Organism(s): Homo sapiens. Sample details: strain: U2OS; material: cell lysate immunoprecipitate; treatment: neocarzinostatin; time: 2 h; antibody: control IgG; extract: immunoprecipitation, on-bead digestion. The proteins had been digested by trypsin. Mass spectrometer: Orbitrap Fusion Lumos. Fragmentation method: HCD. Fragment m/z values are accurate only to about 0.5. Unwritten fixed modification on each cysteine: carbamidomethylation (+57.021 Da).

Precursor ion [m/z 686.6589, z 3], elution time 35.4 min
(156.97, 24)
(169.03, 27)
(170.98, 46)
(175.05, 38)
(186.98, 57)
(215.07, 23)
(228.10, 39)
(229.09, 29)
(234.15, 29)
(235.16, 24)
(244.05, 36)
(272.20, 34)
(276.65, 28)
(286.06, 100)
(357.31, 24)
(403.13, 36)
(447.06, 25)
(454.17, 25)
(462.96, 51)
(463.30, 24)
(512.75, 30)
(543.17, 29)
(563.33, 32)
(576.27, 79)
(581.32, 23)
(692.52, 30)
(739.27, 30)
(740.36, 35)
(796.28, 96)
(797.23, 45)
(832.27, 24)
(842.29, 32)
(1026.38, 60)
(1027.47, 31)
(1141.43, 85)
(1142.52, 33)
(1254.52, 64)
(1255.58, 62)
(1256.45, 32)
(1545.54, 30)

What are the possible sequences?
1) LGDVQYKIDDDGYLCQR, secure, 99%

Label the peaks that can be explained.
156.97  y1-H2O
170.98  b2
175.05  y1
286.06  b3
403.13  b7²⁺
462.96  y3
576.27  y4
739.27  y5
796.28  y6
797.23  y6 13C
1026.38  y8
1027.47  y8 13C
1141.43  y9
1142.52  y9 13C
1254.52  y10
1255.58  y10 13C
1545.54  y12

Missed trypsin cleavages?
1, located after K7.

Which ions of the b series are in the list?
b2, b3 and b7.

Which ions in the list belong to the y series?
y1, y3, y4, y5, y6, y8, y9, y10 and y12.

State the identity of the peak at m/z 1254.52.
What appears at m/z 1254.52 is y10, namely the last 10 residues (IDDDGYLCQR), charge 1+.